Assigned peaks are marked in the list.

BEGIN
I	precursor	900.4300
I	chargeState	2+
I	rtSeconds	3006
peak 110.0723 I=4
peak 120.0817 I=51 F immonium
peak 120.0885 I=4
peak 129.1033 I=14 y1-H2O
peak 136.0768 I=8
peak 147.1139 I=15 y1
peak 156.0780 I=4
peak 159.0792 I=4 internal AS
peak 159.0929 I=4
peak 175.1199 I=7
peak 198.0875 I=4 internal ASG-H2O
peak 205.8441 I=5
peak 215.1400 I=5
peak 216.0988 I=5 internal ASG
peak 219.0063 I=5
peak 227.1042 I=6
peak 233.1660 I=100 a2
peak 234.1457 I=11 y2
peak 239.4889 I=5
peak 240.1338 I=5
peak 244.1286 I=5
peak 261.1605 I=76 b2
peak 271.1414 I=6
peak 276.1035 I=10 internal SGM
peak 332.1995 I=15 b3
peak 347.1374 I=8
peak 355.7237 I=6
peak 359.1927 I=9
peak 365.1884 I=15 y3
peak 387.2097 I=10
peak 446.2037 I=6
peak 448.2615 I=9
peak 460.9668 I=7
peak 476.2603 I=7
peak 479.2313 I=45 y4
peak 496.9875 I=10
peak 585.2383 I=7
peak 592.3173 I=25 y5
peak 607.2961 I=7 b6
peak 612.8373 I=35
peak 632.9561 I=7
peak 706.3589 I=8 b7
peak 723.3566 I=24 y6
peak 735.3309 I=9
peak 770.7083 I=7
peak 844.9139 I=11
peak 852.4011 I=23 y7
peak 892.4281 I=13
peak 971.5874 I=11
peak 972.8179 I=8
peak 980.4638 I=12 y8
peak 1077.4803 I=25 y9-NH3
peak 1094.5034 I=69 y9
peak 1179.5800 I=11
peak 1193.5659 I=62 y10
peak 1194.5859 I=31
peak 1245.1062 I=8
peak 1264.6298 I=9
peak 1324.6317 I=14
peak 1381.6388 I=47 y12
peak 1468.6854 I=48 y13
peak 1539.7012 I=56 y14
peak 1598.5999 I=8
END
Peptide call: FIASGMVNQEMLNMSK
Confidence in the match: confident
Competing matches: nothing close
Molecular formula: C76H126N20O24S3
Calculated monoisotopic mass: 1798.8416 Da
Observed mass: 1798.845 Da
Order not shown by the fragments: F1-I2, G5-M6

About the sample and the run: Source organism: Homo sapiens. The fragments were produced by HCD.